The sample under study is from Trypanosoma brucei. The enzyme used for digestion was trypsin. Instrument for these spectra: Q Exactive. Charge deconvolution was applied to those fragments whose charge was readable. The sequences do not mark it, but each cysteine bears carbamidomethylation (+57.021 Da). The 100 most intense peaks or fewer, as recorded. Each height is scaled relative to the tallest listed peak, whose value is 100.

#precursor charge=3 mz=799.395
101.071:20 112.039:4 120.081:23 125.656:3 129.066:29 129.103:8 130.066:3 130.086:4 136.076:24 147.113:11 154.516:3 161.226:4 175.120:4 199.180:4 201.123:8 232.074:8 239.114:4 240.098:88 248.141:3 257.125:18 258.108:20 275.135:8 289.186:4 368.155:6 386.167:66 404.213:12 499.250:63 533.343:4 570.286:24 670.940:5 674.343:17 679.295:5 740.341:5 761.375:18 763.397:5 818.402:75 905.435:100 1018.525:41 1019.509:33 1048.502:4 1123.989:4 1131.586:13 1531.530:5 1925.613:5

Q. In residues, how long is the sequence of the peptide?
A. A total of 23 residues.

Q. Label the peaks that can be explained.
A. 147.113 (y1+), 289.186 (y3+), 404.213 (y4+), 674.343 (y7+), 761.375 (y8+), 818.402 (y9+), 905.435 (y10+), 1018.525 (y11+), 1131.586 (y12+), 258.108 (b2+), 386.167 (b3+), 499.250 (b4+), 570.286 (b5+), 129.103 (y1-H2O+), 130.086 (y1-NH3+), 201.123 (y2-NH3+), 240.098 (b2-H2O+), 368.155 (b3-H2O+), 232.074 (internal-AC), 257.125 (internal-QQ), 101.071 (imm(Q)), 136.076 (imm(Y))

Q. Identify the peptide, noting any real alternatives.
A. (+42.01)-SQQLACTYASLILSGSGNVDAAK
Confidence: firm

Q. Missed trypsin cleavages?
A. No missed cleavages.

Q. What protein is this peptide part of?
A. 60S acidic ribosomal protein, putative (Tb05.1P6.710, Q57ZQ1), residues 2 to 24.

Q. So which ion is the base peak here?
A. The signal at m/z 905.435 is annotated y10+: the last 10 residues (SGSGNVDAAK), charge 1+.

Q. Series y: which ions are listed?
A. y1, y3, y4, y7, y8, y9, y10, y11 and y12.